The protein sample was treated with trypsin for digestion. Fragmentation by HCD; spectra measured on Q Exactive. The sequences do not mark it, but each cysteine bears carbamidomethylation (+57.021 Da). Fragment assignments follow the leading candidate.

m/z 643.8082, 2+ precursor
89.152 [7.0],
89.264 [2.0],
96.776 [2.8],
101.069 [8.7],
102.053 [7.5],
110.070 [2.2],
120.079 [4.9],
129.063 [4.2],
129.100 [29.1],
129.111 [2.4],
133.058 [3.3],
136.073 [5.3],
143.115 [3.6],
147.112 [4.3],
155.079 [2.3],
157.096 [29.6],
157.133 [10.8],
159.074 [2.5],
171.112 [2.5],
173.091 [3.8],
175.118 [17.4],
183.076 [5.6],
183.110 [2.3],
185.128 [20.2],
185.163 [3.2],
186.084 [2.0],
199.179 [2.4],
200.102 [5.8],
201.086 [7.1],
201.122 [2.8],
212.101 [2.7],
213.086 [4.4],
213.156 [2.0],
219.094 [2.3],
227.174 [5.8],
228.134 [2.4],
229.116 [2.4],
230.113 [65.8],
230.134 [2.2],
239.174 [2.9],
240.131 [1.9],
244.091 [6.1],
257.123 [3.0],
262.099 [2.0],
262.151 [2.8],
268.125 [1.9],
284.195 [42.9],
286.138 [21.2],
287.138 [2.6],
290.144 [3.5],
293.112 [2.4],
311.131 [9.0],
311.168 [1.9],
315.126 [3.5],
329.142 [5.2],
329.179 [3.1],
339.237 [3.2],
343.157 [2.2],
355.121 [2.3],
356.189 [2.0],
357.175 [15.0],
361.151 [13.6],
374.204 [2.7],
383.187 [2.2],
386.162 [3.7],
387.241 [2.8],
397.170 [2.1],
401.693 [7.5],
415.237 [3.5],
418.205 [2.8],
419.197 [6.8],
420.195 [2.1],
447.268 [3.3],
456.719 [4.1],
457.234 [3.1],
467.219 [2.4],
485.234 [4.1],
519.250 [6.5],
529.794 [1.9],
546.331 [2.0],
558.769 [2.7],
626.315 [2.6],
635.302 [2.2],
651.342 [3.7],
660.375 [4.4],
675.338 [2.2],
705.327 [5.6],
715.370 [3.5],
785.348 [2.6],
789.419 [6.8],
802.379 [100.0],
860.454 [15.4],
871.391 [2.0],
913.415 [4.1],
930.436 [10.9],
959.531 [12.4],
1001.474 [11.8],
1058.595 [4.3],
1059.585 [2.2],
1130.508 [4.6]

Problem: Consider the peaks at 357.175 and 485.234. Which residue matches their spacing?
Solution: The gap comes to 128.059. The residue that fits is glutamine (Q), residue mass 128.059.

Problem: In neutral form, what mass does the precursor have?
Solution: Taking the proton mass 1.00728 off the m/z and then multiplying by 2 gives 1285.602 Da.

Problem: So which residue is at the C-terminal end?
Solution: R (arginine).

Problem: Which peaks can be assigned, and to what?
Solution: 101.069 imm(Q), 102.053 imm(E), 129.100 a2, 157.096 b2, 175.118 y1, 268.125 b3-H2O, 286.138 b3, 290.144 y2, 311.131 int. EAQ-H2O, 329.142 int. EAQ, 329.179 a4, 357.175 b4, 401.693 y6++, 418.205 y3, 456.719 y7-H2O++, 457.234 a5, 467.219 b5-H2O, 485.234 b5, 519.250 y4, 705.327 y5, 785.348 y6-NH3, 802.379 y6, 913.415 y7-NH3, 930.436 y7, 1001.474 y8, 1130.508 y9

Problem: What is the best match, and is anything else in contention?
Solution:
* GVEAQPWTQDR (confidence 0.99)

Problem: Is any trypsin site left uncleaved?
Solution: None were missed.

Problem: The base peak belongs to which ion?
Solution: The peak at m/z 802.379 is y6: the last 6 residues (PWTQDR), charge 1+.

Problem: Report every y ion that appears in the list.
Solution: y1, y2, y3, y4, y5, y6, y7, y8 and y9.